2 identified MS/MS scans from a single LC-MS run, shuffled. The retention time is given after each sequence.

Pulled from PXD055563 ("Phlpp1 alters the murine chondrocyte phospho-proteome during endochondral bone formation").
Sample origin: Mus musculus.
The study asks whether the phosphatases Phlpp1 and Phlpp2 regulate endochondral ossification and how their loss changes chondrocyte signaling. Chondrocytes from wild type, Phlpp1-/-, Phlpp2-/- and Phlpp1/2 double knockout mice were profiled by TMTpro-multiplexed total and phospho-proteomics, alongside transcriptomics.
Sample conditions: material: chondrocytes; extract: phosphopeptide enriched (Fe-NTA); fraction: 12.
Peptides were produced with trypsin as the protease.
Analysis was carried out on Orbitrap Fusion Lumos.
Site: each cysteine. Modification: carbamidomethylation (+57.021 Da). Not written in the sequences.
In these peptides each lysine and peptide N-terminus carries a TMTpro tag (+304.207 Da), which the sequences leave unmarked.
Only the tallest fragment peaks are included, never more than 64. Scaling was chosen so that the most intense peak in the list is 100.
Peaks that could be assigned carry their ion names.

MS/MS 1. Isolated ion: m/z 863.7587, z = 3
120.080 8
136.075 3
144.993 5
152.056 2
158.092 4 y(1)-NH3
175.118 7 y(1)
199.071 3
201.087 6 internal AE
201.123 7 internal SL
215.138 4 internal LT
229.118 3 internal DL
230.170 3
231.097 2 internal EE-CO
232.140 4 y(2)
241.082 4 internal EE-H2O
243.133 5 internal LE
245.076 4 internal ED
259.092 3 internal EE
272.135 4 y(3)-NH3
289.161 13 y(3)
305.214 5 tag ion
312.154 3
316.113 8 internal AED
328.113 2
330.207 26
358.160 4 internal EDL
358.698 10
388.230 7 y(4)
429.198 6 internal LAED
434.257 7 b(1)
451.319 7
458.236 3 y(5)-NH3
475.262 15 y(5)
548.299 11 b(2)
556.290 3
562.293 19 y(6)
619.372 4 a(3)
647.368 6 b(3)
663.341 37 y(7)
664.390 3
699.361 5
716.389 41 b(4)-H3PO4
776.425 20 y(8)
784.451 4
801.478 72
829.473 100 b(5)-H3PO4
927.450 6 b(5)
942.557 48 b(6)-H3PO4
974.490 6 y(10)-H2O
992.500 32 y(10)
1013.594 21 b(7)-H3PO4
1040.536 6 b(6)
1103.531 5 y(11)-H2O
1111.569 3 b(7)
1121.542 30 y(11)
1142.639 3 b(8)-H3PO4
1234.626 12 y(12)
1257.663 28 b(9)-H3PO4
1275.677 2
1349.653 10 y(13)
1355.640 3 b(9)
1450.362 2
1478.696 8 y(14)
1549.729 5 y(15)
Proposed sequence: ENVS(ph)LLAEDLEESLTSSVGGR
Match confidence: high
RT (min): 131.3

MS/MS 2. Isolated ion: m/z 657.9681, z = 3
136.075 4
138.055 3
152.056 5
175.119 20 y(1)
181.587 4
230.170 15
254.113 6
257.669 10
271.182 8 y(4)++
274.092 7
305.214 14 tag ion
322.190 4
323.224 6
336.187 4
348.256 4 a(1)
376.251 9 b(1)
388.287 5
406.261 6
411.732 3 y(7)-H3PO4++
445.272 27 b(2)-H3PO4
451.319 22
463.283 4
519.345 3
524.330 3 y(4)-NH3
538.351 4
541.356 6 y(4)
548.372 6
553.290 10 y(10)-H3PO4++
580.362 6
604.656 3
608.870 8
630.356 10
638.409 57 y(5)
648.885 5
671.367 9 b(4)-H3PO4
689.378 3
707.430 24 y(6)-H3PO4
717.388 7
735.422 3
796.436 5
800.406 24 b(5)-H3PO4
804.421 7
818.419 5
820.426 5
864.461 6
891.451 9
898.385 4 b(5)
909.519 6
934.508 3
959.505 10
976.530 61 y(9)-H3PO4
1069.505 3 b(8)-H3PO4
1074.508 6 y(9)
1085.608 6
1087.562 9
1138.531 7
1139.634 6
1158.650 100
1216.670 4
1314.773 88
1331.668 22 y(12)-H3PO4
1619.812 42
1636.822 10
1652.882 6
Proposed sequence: AS(ph)PEEPGDS(ph)PPLRR
Match confidence: high
RT (min): 51.4